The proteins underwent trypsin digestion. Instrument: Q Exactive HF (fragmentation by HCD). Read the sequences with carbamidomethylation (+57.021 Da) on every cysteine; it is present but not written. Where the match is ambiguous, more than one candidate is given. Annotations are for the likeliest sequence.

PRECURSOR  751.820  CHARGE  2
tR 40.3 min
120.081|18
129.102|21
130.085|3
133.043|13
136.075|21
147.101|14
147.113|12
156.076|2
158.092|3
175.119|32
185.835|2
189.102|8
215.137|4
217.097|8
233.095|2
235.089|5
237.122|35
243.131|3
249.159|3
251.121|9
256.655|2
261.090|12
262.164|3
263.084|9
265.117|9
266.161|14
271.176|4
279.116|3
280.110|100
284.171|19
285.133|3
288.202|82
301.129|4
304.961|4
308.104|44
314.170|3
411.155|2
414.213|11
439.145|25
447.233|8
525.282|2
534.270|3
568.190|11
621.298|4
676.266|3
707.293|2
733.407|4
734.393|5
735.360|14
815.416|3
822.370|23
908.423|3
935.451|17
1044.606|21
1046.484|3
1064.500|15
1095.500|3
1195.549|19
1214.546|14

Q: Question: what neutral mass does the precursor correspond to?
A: With 1.00728 as the proton mass, (m/z − 1.00728) × 2 = 1501.625 Da.

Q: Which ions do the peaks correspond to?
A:
imm. F 120.081
y1-H2O 129.102
y1-NH3 130.085
a1 133.043
imm. Y 136.075
y1 147.113
internal ME-CO 233.095
internal FM-CO 251.121
internal ME 261.090
y2-H2O 266.161
internal FM 279.116
a2 280.110
y2 284.171
internal YH 301.129
b2 308.104
a3 411.155
b3 439.145
y3 447.233
y4 534.270
b4 568.190
y5 621.298
y7 822.370
y8 935.451
y9-H2O 1046.484
y9 1064.500
y10 1195.549

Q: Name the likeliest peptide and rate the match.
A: CFMEISNSSYHK
Confidence: 99%